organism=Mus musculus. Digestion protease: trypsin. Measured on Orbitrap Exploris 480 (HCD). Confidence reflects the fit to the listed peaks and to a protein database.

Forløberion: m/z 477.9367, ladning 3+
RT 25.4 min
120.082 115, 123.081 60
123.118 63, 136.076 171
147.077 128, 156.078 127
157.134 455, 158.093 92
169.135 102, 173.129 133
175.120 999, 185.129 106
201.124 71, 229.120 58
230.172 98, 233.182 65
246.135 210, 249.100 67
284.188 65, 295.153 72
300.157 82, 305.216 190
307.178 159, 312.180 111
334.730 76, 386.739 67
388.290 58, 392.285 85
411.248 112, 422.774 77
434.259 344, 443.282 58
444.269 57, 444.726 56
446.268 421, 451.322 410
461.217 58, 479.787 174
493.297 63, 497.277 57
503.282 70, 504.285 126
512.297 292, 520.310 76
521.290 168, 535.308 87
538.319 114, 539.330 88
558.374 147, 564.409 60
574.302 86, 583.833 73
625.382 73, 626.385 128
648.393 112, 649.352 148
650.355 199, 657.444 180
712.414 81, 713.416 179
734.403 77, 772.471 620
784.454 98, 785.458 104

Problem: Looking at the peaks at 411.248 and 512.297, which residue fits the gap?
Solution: Here the gap is 101.049, a match for threonine (T) with its residue mass of 101.048.

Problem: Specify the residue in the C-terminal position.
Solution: It is arginine (R).

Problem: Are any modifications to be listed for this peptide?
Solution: Yes, report a TMTpro tag on the N-terminus.

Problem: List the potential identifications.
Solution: [TMTpro]-ESQASLTVHR
Confidence: 99%

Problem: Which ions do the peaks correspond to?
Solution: y1 175.120, b1 434.259, y4 512.297, tag ion 305.216, b2 521.290, b3 649.352, y3 411.248, y2 312.180, y1-NH3 158.093, y6 712.414, y5 625.382, y2-NH3 295.153, b2-H2O 503.282, a2 493.297

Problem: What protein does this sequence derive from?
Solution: Microtubule-associated tumor suppressor candidate 2 homolog (Mtus2, Q3UHD3), residues 97 to 106.

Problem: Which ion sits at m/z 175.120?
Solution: m/z 175.120 is y1: the last residue (R), charge 1+.